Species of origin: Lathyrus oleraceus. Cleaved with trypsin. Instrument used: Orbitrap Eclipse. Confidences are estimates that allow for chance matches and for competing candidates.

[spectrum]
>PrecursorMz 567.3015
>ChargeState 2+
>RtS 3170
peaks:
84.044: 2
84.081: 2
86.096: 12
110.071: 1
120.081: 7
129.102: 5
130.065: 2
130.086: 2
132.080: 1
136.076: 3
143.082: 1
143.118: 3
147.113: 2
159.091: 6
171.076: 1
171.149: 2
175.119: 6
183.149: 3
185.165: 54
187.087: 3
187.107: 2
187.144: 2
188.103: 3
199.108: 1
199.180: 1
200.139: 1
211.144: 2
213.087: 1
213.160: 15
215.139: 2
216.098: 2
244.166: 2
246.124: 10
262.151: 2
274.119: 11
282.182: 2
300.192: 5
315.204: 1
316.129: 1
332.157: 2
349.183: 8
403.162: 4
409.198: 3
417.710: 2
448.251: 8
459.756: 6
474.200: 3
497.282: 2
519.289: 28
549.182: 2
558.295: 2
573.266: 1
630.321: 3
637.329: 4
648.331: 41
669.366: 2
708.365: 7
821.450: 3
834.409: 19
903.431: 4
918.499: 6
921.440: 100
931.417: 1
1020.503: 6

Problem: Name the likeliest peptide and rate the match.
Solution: LVSWEAVSSR
ID confidence: confident, 99%
Also possible: none

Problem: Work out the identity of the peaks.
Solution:
immonium E-H2O	84.044
immonium L/I	86.096
immonium W	159.091
y1	175.119
a2	185.165
internal-VS	187.107
b2	213.160
internal-SW-CO	246.124
y2	262.151
internal-SW	274.119
b3-H2O	282.182
b3	300.192
internal-WE	316.129
y3-NH3	332.157
y3	349.183
internal-SWE	403.162
y7-NH3++	409.198
y7++	417.710
y4	448.251
internal-SWEA	474.200
y5	519.289
prec-H2O++	558.295
y6-H2O	630.321
y6	648.331
y7	834.409
y8-H2O	903.431
y8	921.440
y9	1020.503

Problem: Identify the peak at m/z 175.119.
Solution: That peak, m/z 175.119, is y1: the last residue (R), charge 1+.